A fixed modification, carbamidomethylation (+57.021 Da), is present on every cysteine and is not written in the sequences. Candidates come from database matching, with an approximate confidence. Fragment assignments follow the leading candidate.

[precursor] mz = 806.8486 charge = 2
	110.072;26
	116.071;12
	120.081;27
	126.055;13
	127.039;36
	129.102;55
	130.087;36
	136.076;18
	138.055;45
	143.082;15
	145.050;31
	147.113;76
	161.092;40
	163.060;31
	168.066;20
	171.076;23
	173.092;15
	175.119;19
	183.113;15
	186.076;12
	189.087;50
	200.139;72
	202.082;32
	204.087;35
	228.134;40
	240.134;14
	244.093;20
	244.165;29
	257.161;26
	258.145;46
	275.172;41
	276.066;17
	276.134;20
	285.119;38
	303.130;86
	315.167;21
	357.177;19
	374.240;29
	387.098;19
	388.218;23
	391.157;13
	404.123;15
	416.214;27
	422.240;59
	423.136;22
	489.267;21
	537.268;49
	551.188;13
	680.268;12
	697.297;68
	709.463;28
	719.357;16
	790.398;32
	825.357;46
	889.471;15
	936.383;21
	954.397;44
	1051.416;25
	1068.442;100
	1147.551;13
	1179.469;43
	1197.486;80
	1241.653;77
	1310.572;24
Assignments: 120.08 immonium F | 129.10 y1-H2O | 130.09 y1-NH3 | 147.11 y1 | 161.09 a2 | 171.08 b2-H2O | 189.09 b2 | 200.14 int. NL-CO | 202.08 int. SN | 228.13 int. NL | 244.09 int. EN | 257.16 y2-H2O | 258.15 y2-NH3 | 275.17 y2 | 276.07 int. CD | 276.13 int. FQ | 285.12 b3-H2O | 303.13 b3 | 315.17 int. SNL | 357.18 int. NLE | 388.22 a4 | 404.12 int. QCD | 416.21 b4 | 422.24 y3 | 423.14 int. CDF | 537.27 y4 | 680.27 y5-NH3 | 697.30 y5 | 825.36 y6 | 936.38 y7-H2O | 954.40 y7 | 1051.42 y8-NH3 | 1068.44 y8 | 1179.47 y9-H2O | 1197.49 y9 | 1310.57 y10
ID: TSNLENEQCDFQK (almost certain, 99%)
PTMs: only the fixed ones | Theoretical neutral mass: 1611.6835 Da | Share of listed intensity explained: 68% | Backbone bonds with an ion: 11 of 12 | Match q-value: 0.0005 | Neutral mass: 1611.683 Da | Specificity: one end was not made by the enzyme

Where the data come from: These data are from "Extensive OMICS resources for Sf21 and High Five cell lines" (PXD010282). Species listed for the study: Spodoptera frugiperda and Trichoplusia ni. Sample details: strain: Sf21; material: cells; extract: tryptic peptides, high pH reversed-phase prefractionated; method: MaxQuant Andromeda peak list, HCD FTMS. Enzymatic digestion was performed using trypsin. Fragments with a clear isotope pattern were recalculated as singly charged ions.